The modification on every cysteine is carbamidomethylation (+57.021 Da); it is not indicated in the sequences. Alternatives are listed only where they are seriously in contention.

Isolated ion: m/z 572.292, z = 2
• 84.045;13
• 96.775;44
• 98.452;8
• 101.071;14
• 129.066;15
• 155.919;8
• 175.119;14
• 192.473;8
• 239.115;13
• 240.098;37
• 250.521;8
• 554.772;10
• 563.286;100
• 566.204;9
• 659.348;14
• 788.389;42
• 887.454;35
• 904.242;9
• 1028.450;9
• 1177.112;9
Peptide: QQVEEQINR
Probability: 99%
Mods: none; Elemental formula: C46H78N16O18; Share of listed intensity explained: 67%; Cleavages seen: 4 of 8; Source protein: Aminopyrimidine aminohydrolase (tenA, P25052); Neutral mass: 1142.569 Da; Residues the ladder does not order: E5-N8
Ion assignments:
• 84.045;13 imm(E-18)
• 96.775;44 unknown
• 98.452;8 unknown
• 101.071;14 a1
• 129.066;15 unknown
• 155.919;8 unknown
• 175.119;14 y1
• 192.473;8 unknown
• 239.115;13 b2-18
• 240.098;37 b2-17
• 250.521;8 unknown
• 554.772;10 unknown
• 563.286;100 p-18^2
• 566.204;9 unknown
• 659.348;14 y5
• 788.389;42 y6
• 887.454;35 y7
• 904.242;9 unknown
• 1028.450;9 unknown
• 1177.112;9 unknown

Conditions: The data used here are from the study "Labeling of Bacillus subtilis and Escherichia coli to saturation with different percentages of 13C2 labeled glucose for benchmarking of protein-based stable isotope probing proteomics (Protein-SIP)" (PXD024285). Species in the dataset: Escherichia coli and Bacillus subtilis subsp. subtilis 6051-HGW. Sample conditions: strain: ATCC 6051; material: cells; medium: Bacillus minimal medium with glucose; treatment: glucose-2-13C labeling; dose: 0% 13C2 glucose (natural abundance). Digestion of the proteins employed trypsin. MS/MS on Q Exactive Plus, fragmentation by HCD.